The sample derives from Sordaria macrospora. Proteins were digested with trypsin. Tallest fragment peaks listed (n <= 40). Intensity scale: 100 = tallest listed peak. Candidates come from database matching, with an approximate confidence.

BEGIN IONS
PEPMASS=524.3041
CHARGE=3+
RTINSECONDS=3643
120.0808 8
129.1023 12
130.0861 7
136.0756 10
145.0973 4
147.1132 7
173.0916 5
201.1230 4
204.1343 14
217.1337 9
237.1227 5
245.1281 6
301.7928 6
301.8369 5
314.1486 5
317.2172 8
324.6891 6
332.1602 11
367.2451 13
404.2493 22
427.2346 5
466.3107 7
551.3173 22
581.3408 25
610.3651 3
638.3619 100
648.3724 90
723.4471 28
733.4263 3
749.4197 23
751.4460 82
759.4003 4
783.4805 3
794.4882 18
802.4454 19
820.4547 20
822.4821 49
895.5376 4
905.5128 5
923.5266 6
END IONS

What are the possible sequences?
RPIVDGLATPFSLGK (very strong)

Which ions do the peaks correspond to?
imm(F) at 120.0808; y1-18 at 129.1023; y1-17 at 130.0861; int AT-28 at 145.0973; y1 at 147.1132; int AT at 173.0916; int SL at 201.1230; y2 at 204.1343; int PF-28 at 217.1337; int PF at 245.1281; int PFS-18 at 314.1486; y3 at 317.2172; y6^2 at 324.6891; int PFS at 332.1602; b3 at 367.2451; y4 at 404.2493; b4 at 466.3107; y5 at 551.3173; b5 at 581.3408; a6 at 610.3651; b6 at 638.3619; y6 at 648.3724; a7 at 723.4471; y7 at 749.4197; b7 at 751.4460; a8 at 794.4882; y8-18 at 802.4454; y8 at 820.4547; b8 at 822.4821; a9 at 895.5376; b9-18 at 905.5128; b9 at 923.5266

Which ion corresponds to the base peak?
m/z 638.3619 represents b6, namely the first 6 residues (RPIVDG), charge 1+.

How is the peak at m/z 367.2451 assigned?
At m/z 367.2451 the ion is b3, which denotes the first 3 residues (RPI), charge 1+.

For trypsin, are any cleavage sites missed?
No missed sites.

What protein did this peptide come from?
Alpha/beta hydrolase fold-3 domain-containing protein (SMACR_03885, A0A8S8ZKD8), residues 790 to 804.